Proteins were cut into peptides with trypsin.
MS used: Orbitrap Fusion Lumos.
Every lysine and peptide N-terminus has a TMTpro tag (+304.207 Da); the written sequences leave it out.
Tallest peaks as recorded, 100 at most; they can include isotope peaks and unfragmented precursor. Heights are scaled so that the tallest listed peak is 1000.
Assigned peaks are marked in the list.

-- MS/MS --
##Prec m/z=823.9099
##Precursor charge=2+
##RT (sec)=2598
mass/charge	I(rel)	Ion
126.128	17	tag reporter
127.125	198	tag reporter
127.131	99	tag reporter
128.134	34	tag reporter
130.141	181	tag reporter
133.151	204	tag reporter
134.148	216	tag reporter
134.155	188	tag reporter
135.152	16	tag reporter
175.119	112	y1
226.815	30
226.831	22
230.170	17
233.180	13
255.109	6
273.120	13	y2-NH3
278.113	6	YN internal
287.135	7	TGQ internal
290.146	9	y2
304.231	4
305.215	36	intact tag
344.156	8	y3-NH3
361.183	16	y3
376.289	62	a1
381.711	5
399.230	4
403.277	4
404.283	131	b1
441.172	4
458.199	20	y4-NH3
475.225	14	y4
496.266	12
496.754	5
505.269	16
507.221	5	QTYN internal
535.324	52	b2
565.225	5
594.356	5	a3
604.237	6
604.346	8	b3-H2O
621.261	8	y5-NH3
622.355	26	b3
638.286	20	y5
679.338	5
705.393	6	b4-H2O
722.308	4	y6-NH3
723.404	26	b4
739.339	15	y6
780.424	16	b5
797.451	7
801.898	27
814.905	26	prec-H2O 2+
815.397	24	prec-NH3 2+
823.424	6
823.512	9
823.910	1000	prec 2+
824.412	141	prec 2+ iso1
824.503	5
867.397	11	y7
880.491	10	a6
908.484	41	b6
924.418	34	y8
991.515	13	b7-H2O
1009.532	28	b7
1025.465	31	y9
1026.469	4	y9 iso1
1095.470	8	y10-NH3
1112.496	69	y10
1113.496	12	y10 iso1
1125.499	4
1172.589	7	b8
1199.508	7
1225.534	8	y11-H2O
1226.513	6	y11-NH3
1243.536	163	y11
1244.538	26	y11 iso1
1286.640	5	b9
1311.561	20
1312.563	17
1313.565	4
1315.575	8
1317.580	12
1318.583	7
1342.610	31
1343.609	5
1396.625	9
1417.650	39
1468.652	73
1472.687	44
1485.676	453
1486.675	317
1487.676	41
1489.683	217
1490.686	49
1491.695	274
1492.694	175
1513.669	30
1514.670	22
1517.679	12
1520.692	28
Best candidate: VMSTGQTYNADR
Estimated probability: 99%
Calculated mass: 1645.8055 Da | Matched intensity: 62% | Cleavages seen: 11 of 11 | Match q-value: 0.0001 | Measured neutral mass: 1645.805 Da | Order not fixed by the main ion series: none